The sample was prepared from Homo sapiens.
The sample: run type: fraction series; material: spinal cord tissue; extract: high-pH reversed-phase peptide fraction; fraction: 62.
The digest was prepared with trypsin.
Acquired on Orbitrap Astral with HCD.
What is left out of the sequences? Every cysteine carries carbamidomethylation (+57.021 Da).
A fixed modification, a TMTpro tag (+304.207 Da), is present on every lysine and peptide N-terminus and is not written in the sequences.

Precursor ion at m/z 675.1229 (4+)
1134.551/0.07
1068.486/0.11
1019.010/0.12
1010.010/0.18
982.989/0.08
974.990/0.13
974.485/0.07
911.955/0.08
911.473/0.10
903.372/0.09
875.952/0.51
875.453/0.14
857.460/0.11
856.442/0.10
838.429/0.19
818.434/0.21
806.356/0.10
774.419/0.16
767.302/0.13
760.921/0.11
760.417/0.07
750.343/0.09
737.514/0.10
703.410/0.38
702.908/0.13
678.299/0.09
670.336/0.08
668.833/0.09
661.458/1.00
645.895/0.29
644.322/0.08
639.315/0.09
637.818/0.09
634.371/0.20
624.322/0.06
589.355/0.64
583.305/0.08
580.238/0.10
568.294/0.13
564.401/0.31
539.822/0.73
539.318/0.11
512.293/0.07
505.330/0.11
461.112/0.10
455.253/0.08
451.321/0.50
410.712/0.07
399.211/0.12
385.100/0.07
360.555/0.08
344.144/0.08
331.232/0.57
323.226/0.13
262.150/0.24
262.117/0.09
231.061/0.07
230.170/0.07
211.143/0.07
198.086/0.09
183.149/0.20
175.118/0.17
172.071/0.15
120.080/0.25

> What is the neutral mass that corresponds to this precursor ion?
2696.462 Da, calculated as (m/z − 1.00728) × 4.

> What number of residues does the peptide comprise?
17 residues.

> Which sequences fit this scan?
KPEDVLDDDDAGSAPLK
Posterior probability: 0.99
Other contenders: none

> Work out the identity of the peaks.
451.32 is y1, 564.40 is y2, 661.46 is y3, 331.23 is y3^2+, 737.51 is b1, 539.82 is b4^2+, 589.36 is b5^2+, 645.90 is b6^2+, 703.41 is b7^2+, 760.92 is b8^2+, 818.43 is b9^2+, 875.95 is b10^2+, 911.47 is b11^2+, 1019.01 is b14^2+, 974.49 is b13-H2O^2+, 974.99 is b13-NH3^2+, 1010.01 is b14-H2O^2+, 183.15 is internal-PL-CO, 211.14 is internal-PL, 231.06 is internal-DD, 344.14 is internal-EDV, 461.11 is internal-DDDD

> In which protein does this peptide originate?
Basigin (BSG, P35613), residues 350 to 366.

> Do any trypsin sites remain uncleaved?
There are none.

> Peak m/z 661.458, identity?
The peak at m/z 661.458 is y3: the last 3 residues (PLK), charge 1+.